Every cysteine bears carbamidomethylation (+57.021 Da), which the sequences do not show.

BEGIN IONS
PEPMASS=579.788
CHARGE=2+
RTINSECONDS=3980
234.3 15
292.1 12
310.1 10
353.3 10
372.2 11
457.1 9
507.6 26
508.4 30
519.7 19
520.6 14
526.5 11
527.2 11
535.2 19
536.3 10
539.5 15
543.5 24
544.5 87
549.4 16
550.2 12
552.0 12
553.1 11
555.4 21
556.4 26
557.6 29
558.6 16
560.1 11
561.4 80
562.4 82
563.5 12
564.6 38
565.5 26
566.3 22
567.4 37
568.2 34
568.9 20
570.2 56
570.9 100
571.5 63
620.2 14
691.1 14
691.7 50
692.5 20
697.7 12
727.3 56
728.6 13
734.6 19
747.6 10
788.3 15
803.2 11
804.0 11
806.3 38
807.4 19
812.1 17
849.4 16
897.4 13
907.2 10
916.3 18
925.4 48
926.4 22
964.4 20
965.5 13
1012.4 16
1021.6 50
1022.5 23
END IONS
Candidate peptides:
* HGDFYWLSK[Label:13C(6)] (firm, 99%)
Modified residues: a heavy SILAC label on K9
Monoisotopic mass: 1157.5601 Da
Backbone bonds with an ion: 6 of 8
Neutral mass: 1157.561 Da
Annotation:
mz,ion
570.9,p-H2O++
1021.6,y8
806.3,b6
1022.5,y8 isotope
964.4,y7
807.4,b6 isotope
849.4,y6
539.5,y4
788.3,b6-H2O
620.2,b5
965.5,y7 isotope
292.1,b3-H2O
310.1,b3
353.3,y3
457.1,b4

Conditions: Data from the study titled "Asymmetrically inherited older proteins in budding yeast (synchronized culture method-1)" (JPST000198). Sample organism: Saccharomyces cerevisiae. Alpha-factor G1 arrest, one synchronized cycle with stable isotope amino acid pulse labelling of new proteins, separation of mother and daughter cells, protein fractionation into up to 24 fractions, LC-MS/MS on LTQ Orbitrap. The sample: material: daughter cells; treatment: alpha-factor synchronization; time: one cell cycle after G1 release; fraction: fraction 13. Digested with trypsin. Measurements were performed with LTQ Orbitrap as the instrument. The fragment scans are low resolution (about ±0.5 m/z).